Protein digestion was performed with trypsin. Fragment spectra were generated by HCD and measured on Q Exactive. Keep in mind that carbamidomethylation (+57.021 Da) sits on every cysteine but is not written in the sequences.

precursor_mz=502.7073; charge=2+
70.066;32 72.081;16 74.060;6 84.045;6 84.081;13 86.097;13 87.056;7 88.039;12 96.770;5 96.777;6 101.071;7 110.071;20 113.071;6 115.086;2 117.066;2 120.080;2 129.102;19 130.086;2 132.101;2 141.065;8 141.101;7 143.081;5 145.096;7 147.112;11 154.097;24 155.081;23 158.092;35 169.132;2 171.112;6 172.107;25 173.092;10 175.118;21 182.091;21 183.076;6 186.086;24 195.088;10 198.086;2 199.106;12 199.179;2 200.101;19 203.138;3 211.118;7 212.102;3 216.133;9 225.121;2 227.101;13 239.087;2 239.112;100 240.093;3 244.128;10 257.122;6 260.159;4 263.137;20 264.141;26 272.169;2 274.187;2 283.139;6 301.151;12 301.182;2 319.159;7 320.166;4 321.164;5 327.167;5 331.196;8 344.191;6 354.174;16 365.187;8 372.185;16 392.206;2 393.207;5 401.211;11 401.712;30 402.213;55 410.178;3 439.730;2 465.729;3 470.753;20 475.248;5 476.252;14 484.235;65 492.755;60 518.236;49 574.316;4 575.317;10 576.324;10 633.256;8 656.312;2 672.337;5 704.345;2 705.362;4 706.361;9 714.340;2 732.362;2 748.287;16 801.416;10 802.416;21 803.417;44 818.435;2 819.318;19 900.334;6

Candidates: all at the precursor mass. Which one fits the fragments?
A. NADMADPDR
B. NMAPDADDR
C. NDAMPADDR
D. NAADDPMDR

Choice D (NAADDPMDR). Count the b and y ions that match: 3 for A, 1 for B, 1 for C and 7 for D.

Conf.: 0.98
Ion assignments: 239.112 (b3-H2O), 518.236 (y4), 158.092 (a2), 70.066 (P immonium), 186.086 (b2), 175.118 (y1), 819.318 (y7), 748.287 (y6), 88.039 (D immonium), 633.256 (y5), 87.056 (a1), 257.122 (b3), 240.093 (b3-NH3)